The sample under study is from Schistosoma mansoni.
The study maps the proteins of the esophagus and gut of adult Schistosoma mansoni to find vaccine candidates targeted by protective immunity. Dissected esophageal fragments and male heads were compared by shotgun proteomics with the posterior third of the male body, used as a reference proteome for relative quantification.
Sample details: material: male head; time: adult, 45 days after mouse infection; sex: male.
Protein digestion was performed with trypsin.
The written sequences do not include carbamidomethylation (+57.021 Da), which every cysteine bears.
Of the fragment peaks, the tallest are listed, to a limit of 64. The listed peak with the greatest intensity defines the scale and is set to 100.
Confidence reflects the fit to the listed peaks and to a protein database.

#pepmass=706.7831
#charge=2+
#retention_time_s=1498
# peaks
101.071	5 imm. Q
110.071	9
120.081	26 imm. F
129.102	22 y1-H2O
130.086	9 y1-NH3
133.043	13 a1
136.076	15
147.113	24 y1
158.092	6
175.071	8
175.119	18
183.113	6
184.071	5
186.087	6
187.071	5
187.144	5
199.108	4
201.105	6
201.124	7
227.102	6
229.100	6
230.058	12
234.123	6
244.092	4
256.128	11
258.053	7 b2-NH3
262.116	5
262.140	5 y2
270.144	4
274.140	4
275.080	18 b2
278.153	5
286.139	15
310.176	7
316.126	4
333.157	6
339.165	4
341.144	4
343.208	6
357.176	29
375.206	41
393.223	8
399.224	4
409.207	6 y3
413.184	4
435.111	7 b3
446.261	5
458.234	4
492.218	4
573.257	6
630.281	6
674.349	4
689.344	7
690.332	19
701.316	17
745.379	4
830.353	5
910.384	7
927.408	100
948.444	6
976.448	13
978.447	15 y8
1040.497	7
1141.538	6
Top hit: CNCPENTQFDK [very high]
Modifications: only the fixed ones
Chemical formula: C56H85N17O22S2
Theoretical neutral mass: 1411.5496 Da
Explained intensity: 24%
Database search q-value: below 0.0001
Protein: Fibrillin-2-like (A0A3Q0KBG5)
Taxon: Schistosoma mansoni
Order not fixed by the main ion series: C1-N2, P4-Q8